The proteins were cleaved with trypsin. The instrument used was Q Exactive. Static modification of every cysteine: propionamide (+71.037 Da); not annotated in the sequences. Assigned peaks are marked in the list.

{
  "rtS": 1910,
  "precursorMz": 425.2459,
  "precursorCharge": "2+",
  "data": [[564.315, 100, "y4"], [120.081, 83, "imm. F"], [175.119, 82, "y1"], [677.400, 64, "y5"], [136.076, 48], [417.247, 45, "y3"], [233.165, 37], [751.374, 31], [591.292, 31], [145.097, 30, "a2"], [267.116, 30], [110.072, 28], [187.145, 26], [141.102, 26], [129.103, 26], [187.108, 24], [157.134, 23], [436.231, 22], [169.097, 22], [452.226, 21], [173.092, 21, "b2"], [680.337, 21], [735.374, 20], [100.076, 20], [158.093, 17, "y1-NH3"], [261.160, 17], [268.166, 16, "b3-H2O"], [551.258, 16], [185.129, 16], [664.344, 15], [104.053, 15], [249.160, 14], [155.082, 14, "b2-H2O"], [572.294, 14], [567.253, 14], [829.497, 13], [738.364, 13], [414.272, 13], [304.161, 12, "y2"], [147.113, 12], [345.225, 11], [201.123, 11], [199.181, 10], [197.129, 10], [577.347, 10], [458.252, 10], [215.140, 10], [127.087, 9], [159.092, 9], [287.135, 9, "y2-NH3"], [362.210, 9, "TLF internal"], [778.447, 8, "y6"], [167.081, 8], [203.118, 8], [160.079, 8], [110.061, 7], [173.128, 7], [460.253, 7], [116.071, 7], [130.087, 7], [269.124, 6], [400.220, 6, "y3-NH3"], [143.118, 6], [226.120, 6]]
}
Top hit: ATLFLER
Confidence in the match: 99%
Calculated mass: 848.4756 Da | Precursor error: +1.9 ppm | Measured neutral mass: 848.477 Da